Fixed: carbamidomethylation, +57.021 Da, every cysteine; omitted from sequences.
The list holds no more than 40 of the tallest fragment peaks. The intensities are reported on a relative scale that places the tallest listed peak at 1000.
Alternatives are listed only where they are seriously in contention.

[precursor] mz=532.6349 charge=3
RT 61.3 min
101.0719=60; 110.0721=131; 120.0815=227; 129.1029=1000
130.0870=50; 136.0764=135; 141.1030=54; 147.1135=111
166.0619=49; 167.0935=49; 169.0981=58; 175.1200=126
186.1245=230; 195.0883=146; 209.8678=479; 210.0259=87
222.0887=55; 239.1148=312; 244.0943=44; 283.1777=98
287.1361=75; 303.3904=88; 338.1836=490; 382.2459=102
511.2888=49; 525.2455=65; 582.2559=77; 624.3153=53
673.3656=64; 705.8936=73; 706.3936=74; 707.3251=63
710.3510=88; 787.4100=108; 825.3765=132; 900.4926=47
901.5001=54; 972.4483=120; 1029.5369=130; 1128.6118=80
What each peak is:
175.1200  y1
673.3656  y5
787.4100  y6
900.4926  y7
1029.5369  y8
1128.6118  y9
705.8936  y12²⁺
186.1245  b2
283.1777  b3
169.0981  b2-NH3
101.0719  Imm-Q
706.3936  y12²⁺ 13C
901.5001  y7 13C
Putative peptide: GKPGKVEINEQQLR (0.99)
Modified residues: none; Formula: C68H118N22O22; Theoretical neutral mass: 1594.8791 Da; Cleavages seen: 8 of 13; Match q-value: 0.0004; Protein's organism: Drosophila melanogaster; Residues the ladder does not order: G1-K2, G4-K5, E10-L13

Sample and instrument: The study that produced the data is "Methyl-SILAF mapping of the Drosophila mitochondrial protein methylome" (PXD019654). Sampled organism(s): Drosophila melanogaster. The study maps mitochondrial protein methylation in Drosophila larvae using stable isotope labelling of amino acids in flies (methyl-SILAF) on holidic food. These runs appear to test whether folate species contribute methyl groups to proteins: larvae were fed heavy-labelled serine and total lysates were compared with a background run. Digestion: trypsin. The experiment used HCD for fragmentation.